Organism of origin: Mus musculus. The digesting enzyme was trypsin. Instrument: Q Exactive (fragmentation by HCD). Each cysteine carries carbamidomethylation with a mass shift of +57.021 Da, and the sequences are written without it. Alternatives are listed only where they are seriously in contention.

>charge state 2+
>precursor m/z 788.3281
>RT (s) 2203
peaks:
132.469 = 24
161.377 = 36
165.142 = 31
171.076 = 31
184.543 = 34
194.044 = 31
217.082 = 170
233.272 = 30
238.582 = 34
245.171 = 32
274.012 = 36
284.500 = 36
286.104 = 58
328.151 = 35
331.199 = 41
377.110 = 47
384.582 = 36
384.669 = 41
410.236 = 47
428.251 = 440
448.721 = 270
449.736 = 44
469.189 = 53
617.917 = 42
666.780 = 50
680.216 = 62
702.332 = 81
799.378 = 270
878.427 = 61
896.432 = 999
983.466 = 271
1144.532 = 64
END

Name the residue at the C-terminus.
Lysine, i.e. K.

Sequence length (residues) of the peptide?
Its length is 15 residues.

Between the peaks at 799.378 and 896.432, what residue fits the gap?
The interval measures 97.054 and matches proline (P), residue mass 97.053.

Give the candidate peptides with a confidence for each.
#1 TDSECSPPGGCPPSK, high

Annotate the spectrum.
* 217.08 = b2
* 286.10 = b3-H2O
* 331.20 = y3
* 377.11 = internal SEC
* 410.24 = y4-H2O
* 428.25 = y4
* 448.72 = y9++
* 469.19 = internal PPGGC
* 680.22 = b6
* 702.33 = y7
* 799.38 = y8
* 878.43 = y9-H2O
* 896.43 = y9
* 983.47 = y10

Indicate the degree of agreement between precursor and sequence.
Expected m/z 788.3243; deviation +4.8 ppm.

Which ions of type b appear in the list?
b2 and b6.